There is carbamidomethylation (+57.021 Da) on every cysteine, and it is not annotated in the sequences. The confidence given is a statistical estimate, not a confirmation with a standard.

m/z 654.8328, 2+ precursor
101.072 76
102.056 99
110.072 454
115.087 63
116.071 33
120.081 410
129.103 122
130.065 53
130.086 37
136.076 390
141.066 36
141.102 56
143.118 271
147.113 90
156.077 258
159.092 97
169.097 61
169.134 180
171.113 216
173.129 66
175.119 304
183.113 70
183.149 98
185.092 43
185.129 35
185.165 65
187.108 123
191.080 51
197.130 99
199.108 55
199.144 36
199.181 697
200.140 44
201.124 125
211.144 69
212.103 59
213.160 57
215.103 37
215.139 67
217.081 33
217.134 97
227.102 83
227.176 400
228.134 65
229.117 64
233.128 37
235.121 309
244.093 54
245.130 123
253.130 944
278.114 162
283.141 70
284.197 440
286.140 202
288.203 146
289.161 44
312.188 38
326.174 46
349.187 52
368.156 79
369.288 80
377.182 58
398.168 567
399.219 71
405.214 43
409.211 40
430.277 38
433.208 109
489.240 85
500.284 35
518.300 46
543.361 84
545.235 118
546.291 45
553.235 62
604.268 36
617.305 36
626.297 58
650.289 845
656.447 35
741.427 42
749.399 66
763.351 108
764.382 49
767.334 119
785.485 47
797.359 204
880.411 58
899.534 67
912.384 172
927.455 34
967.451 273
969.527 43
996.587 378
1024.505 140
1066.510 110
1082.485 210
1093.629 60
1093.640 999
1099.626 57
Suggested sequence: LLGIDFPGQDPH
Confidence: high
Elemental formula: C60H89N15O18; Matched intensity: 45%; Protein: Pentachlorophenol 4-monooxygenase (pcpB4, A0ABY3YST9); Protein positions: 164-175; Precursor neutral mass: 1307.651 Da; Order not fixed by the main ion series: G8-Q9
Ion assignments: 101.072 -> imm. Q | 110.072 -> imm. H | 120.081 -> imm. F | 156.077 -> y1 | 199.181 -> a2 | 227.176 -> b2 | 235.121 -> y2-H2O | 253.130 -> y2 | 283.141 -> internal-PGQ | 284.197 -> b3 | 286.140 -> internal-GID | 368.156 -> y3 | 398.168 -> internal-PGQD | 433.208 -> internal-GIDF | 553.235 -> y5 | 650.289 -> y6 | 797.359 -> y7 | 912.384 -> y8 | 1082.485 -> y10

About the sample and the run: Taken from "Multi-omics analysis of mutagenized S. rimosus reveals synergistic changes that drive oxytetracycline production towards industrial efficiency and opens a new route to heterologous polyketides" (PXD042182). Taxon: Streptomyces rimosus subsp. rimosus. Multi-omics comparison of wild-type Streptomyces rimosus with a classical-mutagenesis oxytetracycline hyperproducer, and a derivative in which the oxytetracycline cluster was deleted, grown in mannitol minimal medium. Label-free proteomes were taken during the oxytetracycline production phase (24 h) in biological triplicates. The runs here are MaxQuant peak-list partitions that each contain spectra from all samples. Sample details: material: cells. The protein sample was treated with trypsin for digestion. Data were collected on Q Exactive HF. Peaks come from MaxQuant's processed lists, in which most multiply charged fragments are given as 1+.